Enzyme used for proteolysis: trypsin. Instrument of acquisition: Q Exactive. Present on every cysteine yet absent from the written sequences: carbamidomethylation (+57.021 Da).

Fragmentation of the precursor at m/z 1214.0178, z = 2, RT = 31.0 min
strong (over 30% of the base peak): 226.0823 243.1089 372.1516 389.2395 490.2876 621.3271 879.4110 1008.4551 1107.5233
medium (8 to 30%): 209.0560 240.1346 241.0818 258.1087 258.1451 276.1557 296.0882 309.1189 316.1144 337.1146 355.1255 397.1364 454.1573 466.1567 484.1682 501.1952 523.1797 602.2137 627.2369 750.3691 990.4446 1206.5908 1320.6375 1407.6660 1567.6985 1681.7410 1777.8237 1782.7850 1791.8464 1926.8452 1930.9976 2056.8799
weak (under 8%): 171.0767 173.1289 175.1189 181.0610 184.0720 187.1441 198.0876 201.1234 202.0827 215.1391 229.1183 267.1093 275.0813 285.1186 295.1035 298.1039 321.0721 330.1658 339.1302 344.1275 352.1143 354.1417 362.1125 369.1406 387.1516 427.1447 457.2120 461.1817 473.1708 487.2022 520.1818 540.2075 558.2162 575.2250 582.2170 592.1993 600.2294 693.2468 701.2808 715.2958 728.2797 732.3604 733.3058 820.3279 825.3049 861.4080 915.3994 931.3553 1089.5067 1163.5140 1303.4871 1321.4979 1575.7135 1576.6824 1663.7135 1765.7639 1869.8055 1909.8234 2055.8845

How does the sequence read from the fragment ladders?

Neutral precursor mass: 2426.021 Da, from m/z 1214.0178 at charge 2+.

y ladder, starting at 19.018 for water plus a proton, read from the C-terminus:
y2 276.1557: +257.1379 = perhaps E + K, or R + T (order unknown)
y3 389.2395: +113.0838 = L/I
y4 490.2876: +101.0481 = T
y5 621.3271: +131.0395 = M
y6 750.3691: +129.0420 = E
y7 879.4110: +129.0419 = E
y8 1008.4551: +129.0441 = E
y9 1107.5233: +99.0682 = V
y10 1206.5908: +99.0675 = V
y11 1320.6375: +114.0467 = N
y12 1407.6660: +87.0285 = S
y13 1567.6985: +160.0325 = C(+57.02)
y14 1681.7410: +114.0425 = N
y15 1782.7850: +101.0440 = T
y16 1869.8055: +87.0205 = S
y17 1926.8452: +57.0397 = G
y18 2055.8845: +129.0393 = E
From: last y ion; to: whole peptide (MH+); difference: 371.14 = a gap that this step does not resolve

b series from the N-terminal end, starting value H+ (1.007):
b2 243.1089: +242.1016 = perhaps N + Q (order unknown)
b3 372.1516: +129.0427 = E
b4 501.1952: +129.0436 = E
b5 558.2162: +57.0210 = G

Partial sequence: [242.1016]EEGSTNCSNVVEEEMTL[257.1379]. L = Leu or Ile.

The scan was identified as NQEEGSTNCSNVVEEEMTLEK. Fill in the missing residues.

Gap 242.1016 -> NQ (242.102)
Gap 257.1379 -> EK (257.138)
The peptide's calculated mass is 2426.021 Da.

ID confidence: secure
Matched peaks: 243.1089: b(2); 1107.5233: y(9); 372.1516: b(3); 1008.4551: y(8); 226.0823: b(2)-NH3; 490.2876: y(4); 621.3271: y(5); 879.4110: y(7); 389.2395: y(3); 750.3691: y(6); 258.1451: y(2)-H2O; 355.1255: b(3)-NH3; 1407.6660: y(12); 1567.6985: y(13); 276.1557: y(2); 1681.7410: y(14); 1782.7850: y(15); 1926.8452: y(17); 1206.5908: y(10); 990.4446: y(8)-H2O; 1320.6375: y(11); 501.1952: b(4); 2056.8799: y(18) 13C; 484.1682: b(4)-NH3; 258.1087: internal QE; 316.1144: internal EEG; 627.2369: b(6)-H2O; 728.2797: b(7)-H2O; 184.0720: internal SN-H2O; 215.1391: internal TL; 1869.8055: y(16); 362.1125: internal NCS; 1089.5067: y(9)-H2O; 1765.7639: y(15)-NH3; 732.3604: y(6)-H2O; 1303.4871: b(12)-NH3; 2055.8845: y(18); 1909.8234: y(17)-NH3; 487.2022: internal VEEE; 861.4080: y(7)-H2O; 369.1406: internal QEE-H2O; 201.1234: internal VE-CO; 461.1817: internal CSNV; 387.1516: internal QEE; 202.0827: internal SN; 229.1183: internal VE; 275.0813: internal NC; 540.2075: b(5)-H2O; 187.1441: internal TL-CO; 298.1039: internal EEG-H2O; 354.1417: b(3)-H2O; 558.2162: b(5)